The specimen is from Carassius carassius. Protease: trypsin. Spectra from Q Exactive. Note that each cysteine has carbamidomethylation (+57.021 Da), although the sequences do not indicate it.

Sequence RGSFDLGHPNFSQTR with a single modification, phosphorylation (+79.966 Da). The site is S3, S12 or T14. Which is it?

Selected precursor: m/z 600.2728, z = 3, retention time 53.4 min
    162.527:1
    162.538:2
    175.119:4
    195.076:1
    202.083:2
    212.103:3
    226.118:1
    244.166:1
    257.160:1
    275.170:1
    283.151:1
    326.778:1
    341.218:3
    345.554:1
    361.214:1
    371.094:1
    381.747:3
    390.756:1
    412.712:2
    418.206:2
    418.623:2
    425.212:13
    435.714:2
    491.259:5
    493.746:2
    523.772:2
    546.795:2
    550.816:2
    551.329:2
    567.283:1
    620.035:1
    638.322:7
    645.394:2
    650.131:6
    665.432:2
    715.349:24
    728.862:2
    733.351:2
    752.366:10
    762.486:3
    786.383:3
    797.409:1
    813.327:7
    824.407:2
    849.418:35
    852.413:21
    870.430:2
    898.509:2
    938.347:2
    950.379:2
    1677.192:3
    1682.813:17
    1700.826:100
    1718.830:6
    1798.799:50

There is a fit between y7²⁺ at 425.212, y6 at 752.366 and y7 at 849.418 and S3, and none between y7²⁺ at 425.212, y6 at 752.366 and y7 at 849.418 and S12. Compatible with y7²⁺ at 425.212, y6 at 752.366 and y7 at 849.418: S3. Not compatible: T14. The modification is on S3: RGS[Phospho]FDLGHPNFSQTR.

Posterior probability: 0.99
Interpreted peaks:
175.119 → y1 +R
491.259 → y4 +SQT
638.322 → y5 +F
752.366 → y6 +N
849.418 → y7 +P
425.212 → y7²⁺
493.746 → y8²⁺ +H
813.327 → b7
950.379 → b8 +H
283.151 → b3-H3PO4
715.349 → b7-H3PO4
852.413 → b8-H3PO4
1798.799 → precursor